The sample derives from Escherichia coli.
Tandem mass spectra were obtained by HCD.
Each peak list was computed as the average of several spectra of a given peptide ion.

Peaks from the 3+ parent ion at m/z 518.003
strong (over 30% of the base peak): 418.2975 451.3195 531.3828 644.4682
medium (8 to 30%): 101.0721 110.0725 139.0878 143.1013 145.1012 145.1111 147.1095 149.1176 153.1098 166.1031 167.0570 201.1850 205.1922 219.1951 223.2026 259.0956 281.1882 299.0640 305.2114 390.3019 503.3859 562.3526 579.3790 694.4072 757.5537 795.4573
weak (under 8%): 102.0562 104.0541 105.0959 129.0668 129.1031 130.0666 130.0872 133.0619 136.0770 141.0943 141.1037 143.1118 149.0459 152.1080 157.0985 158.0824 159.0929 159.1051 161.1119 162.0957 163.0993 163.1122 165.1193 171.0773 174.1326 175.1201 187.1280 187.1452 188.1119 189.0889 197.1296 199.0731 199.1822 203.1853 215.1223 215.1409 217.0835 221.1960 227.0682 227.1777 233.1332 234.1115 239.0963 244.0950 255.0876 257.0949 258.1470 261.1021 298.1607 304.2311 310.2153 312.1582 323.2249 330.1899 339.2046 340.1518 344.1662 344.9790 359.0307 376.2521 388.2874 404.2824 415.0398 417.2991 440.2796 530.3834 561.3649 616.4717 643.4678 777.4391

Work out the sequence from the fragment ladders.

Precursor m/z = 518.003, charge = 3+, neutral mass = 1550.987 Da.

y series, read from the C-terminus, starting from water plus a proton (19.018):
y1 451.3195: +432.3017 = K(+304.21)
y2 579.3790: +128.0595 = Q
y3 694.4072: +115.0282 = D
y4 795.4573: +101.0501 = T
What is left from the last y ion to MH+: 756.54 = an unassigned stretch

Starting from a proton (1.007), the b series reads from the N-terminus:
b1 418.2975: +417.2902 = L/I with the terminal +304.21
b2 531.3828: +113.0853 = L/I
b3 644.4682: +113.0854 = L/I
b4 757.5537: +113.0855 = L/I

Calculated mass 1550.986 Da; matched peptide (itraq8)-LLLLTDQK(itraq8). These steps cannot tell L from I.

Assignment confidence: 0.99
Fragment assignments:
* 101.0721 = imm Q
* 187.1452 = internal LT-28
* 189.0889 = internal TD-28
* 197.1296 = internal LT-18
* 199.0731 = internal TD-18
* 199.1822 = internal LL-28
* 215.1409 = internal LT
* 217.0835 = internal TD
* 227.1777 = internal LL
* 244.0950 = internal DQ
* 305.2114 = whole tag
* 390.3019 = a1
* 418.2975 = b1
* 451.3195 = y1
* 503.3859 = a2
* 531.3828 = b2
* 561.3649 = y2-18
* 562.3526 = y2-17
* 579.3790 = y2
* 616.4717 = a3
* 644.4682 = b3
* 694.4072 = y3
* 757.5537 = b4
* 777.4391 = y4-18
* 795.4573 = y4